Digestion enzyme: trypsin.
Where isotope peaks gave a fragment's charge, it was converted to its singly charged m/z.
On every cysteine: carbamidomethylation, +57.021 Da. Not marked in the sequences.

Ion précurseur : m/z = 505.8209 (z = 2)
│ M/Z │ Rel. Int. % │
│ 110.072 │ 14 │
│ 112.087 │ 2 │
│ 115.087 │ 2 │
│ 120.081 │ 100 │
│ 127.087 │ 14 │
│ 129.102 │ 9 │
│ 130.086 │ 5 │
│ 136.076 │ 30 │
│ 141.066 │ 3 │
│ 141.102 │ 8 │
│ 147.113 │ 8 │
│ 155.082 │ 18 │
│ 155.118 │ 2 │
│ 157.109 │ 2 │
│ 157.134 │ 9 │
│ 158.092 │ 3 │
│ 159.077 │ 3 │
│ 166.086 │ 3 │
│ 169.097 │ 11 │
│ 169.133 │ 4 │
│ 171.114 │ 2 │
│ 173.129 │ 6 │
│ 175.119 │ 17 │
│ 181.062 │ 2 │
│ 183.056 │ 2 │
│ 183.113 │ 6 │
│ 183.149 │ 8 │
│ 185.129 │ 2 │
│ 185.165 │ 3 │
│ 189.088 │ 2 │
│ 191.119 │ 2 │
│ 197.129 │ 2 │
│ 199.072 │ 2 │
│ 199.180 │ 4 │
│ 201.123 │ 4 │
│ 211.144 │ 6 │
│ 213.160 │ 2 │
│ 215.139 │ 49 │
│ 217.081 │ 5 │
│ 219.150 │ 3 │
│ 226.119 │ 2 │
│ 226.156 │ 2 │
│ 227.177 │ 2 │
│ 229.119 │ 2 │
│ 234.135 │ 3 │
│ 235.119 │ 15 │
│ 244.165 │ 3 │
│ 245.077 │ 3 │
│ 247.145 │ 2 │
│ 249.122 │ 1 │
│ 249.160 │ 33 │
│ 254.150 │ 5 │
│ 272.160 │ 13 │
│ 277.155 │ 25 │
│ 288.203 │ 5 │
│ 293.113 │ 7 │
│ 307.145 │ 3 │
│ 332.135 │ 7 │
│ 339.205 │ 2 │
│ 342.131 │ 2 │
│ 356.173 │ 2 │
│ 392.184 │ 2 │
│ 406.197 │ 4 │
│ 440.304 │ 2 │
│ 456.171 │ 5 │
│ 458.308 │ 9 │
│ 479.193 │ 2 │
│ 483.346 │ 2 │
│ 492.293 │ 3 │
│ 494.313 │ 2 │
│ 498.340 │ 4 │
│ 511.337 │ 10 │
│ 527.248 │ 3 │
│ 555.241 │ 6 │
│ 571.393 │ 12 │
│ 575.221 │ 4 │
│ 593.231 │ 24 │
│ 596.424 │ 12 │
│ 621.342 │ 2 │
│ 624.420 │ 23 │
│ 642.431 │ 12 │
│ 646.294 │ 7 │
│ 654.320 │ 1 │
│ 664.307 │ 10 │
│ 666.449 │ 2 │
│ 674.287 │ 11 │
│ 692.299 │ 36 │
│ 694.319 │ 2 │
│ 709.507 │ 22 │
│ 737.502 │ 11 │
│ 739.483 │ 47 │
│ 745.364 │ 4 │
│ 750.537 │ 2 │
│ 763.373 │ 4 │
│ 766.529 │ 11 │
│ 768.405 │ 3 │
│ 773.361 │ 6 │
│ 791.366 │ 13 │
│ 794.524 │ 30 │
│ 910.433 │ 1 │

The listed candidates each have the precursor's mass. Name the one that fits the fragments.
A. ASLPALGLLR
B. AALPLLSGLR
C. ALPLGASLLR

A fits best.

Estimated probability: 0.99
Labelled peaks:
imm(R-NH3)	112.087
b2-H2O	141.066
y1-H2O	157.109
y1-NH3	158.092
b2	159.077
y1	175.119
a3	244.165
b3-H2O	254.150
b3	272.160
y2	288.203
y4	458.308
y5	571.393
y6	642.431
y7	739.483